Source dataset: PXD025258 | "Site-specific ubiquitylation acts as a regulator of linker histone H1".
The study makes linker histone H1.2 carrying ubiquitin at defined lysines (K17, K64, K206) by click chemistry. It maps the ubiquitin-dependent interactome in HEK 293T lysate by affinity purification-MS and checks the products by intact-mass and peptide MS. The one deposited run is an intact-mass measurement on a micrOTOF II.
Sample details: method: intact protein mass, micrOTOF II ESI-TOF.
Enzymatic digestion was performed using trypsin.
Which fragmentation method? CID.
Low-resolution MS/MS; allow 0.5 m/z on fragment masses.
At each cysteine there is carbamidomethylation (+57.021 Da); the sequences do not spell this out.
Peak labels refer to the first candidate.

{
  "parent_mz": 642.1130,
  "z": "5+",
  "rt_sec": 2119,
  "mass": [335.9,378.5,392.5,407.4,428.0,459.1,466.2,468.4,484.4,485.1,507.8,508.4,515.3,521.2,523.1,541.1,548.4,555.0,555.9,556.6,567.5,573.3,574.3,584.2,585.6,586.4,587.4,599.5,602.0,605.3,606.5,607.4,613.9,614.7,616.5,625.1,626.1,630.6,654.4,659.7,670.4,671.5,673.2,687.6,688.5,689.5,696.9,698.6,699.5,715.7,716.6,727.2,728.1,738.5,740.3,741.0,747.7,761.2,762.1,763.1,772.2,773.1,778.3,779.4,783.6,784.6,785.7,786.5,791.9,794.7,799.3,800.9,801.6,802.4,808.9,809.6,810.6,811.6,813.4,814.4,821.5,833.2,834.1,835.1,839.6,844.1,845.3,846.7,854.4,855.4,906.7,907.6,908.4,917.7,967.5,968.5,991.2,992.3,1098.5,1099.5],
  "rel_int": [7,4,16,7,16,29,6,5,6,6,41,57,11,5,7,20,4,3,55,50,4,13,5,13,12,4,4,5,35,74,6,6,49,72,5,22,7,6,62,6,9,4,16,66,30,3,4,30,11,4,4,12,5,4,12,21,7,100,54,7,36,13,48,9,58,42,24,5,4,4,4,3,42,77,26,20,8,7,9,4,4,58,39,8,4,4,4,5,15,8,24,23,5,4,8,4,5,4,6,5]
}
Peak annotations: nothing assigned
Proposed sequence: unidentified